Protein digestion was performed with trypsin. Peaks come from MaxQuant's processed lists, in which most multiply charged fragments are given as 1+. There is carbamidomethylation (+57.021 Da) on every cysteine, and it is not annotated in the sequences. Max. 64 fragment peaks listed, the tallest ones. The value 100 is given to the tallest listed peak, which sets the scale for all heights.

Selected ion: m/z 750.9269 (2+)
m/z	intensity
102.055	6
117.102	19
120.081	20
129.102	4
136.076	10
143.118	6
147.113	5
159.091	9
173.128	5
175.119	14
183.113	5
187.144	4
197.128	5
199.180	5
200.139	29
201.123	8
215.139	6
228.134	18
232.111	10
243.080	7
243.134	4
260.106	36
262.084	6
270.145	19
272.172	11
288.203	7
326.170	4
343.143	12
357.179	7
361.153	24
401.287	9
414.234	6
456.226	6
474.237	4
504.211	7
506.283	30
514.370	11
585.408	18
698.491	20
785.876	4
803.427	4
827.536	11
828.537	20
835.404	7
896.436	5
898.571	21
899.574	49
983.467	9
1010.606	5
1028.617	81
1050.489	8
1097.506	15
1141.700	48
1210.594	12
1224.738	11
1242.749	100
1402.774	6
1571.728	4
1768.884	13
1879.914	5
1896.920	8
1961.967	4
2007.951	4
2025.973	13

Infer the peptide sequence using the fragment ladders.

Taking the precursor at m/z 750.9269 with its charge of 2+, we get a neutral mass of 1499.839 Da.

The y series is read from the C-terminus and starts from water plus a proton (19.018):
y1 175.119: +156.101 = R
y2 288.203: +113.084 = L/I
y3 401.287: +113.084 = L/I
y4 514.370: +113.083 = L/I
y5 585.408: +71.038 = A
y6 698.491: +113.083 = L/I
y7 827.536: +129.045 = E
y8 898.571: +71.035 = A
Interval from the last y ion to the full peptide (MH+): 602.28 = a stretch that the mass alone does not identify

The b-ion series, read from the N-terminus, with a start of 1.007 (one proton):
b2 260.106: +259.099 = a gap, perhaps C(+57.02) + V, or M + Q
b3 361.153: +101.047 = T
b4 474.237: +113.084 = L/I

b 474.237 plus y 898.571 differs from the neutral mass plus two protons by 129.05 = E

Result: [259.099]TLEAELALLLR, incomplete where a mass is shown. Mass does not tell L from I, so L stands for either.

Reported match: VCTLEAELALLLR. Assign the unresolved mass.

259.099: VC[Carbamidomethyl], 259.099 by calculation
Calculated mass 1499.838 Da; observed 1499.839 Da.

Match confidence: 99%
Ion assignments: 175.119 (y1 +R) | 288.203 (y2 +L) | 401.287 (y3 +L) | 514.370 (y4 +L) | 585.408 (y5 +A) | 698.491 (y6 +L) | 827.536 (y7 +E) | 898.571 (y8 +A) | 260.106 (b2 +VC) | 361.153 (b3 +T) | 474.237 (b4 +L) | 343.143 (b3-H2O) | 456.226 (b4-H2O) | 232.111 (a2) | 504.211 (internal-CTLE) | 102.055 (Imm-E)